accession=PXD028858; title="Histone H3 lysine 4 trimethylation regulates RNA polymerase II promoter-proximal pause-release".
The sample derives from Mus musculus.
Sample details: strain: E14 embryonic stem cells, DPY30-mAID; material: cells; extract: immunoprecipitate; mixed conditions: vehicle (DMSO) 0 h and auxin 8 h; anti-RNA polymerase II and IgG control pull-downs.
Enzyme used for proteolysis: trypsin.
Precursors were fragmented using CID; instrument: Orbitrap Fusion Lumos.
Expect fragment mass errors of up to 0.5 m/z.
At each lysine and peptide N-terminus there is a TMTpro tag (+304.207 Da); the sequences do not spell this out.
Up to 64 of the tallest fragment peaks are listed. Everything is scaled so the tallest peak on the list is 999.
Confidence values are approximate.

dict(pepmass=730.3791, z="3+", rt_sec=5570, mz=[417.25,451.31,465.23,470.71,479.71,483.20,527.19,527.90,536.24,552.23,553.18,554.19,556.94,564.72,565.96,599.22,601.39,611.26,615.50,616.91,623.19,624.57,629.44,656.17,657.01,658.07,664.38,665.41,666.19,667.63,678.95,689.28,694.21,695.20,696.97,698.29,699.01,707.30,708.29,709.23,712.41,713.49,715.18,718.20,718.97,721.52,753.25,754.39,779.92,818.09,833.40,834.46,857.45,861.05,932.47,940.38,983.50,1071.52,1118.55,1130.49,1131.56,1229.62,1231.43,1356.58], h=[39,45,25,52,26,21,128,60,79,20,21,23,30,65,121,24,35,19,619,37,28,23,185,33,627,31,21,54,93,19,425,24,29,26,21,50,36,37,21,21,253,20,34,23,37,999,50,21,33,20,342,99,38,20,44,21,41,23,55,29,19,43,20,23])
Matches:
1. QM(ox)NYTIGEVPISFVDR [90%]
Mods: oxidation on M2
Chemical formula: C91[13C]7H154N22[15N]2O30S
Precursor error: -0.2 ppm
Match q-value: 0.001
Protein: Dolichol-phosphate mannosyltransferase subunit 1 (Dpm1, O70152)
Protein positions: 219-234
Taxon: Mus musculus
Neutral mass: 2188.115 Da
Peak annotations:
527.19	b6-H2O++
536.24	y4
552.23	a2
623.19	y5
629.44	b8++
678.95	b9++
833.40	y7
834.46	y7 isotope
857.45	b4
932.47	y8
940.38	b5-H2O
1071.52	b6
1118.55	y10
1356.58	b9